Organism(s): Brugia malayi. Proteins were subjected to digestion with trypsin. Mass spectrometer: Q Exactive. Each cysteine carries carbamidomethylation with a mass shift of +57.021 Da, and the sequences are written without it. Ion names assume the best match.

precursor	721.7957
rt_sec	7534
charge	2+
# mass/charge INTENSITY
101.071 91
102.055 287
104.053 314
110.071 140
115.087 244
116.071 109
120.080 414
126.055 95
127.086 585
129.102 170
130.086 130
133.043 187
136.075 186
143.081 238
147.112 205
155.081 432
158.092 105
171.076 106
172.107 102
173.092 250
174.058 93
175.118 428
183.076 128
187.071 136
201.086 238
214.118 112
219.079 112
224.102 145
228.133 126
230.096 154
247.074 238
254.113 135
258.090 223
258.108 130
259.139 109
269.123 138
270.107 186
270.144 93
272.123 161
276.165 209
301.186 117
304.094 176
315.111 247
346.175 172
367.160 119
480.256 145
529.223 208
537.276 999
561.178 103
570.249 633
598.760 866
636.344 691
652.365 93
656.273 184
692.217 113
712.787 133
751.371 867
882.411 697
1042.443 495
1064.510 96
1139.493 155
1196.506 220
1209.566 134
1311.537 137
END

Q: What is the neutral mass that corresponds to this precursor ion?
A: 1441.577 Da, found by subtracting 1.00728 from the m/z and multiplying the difference by 2.

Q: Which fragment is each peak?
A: 175.118 (y1 +R), 276.165 (y2 +T), 480.256 (y4 +GF), 537.276 (y5 +G), 636.344 (y6 +V), 751.371 (y7 +D), 882.411 (y8 +M), 1042.443 (y9 +C), 1139.493 (y10 +P), 570.249 (y10^2), 1196.506 (y11 +G), 598.760 (y11^2), 1311.537 (y12 +D), 656.273 (y12^2), 247.074 (b2 +MD), 304.094 (b3 +G), 561.178 (b5 +PC), 692.217 (b6 +M), 158.092 (y1-NH3), 259.139 (y2-NH3), 219.079 (a2), 712.787 (prec-H2O^2), 127.086 (internal GP-CO), 155.081 (internal GP), 214.118 (internal VGG), 230.096 (internal PC-CO), 258.090 (internal PC), 270.107 (internal DGP), 272.123 (internal DVG), 315.111 (internal GPC), 104.053 (imm(M)), 120.080 (imm(F)), 133.043 (imm(C(cam)))

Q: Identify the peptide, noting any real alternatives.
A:
- MDGPCMDVGGFTR (secure)

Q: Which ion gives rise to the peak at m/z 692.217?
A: m/z 692.217 represents b6, namely the first 6 residues (MDGPCM), charge 1+.

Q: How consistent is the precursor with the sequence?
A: The calculated m/z equals 721.7967; accordingly, the error equals -1.4 ppm.

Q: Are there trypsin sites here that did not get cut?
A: No, none.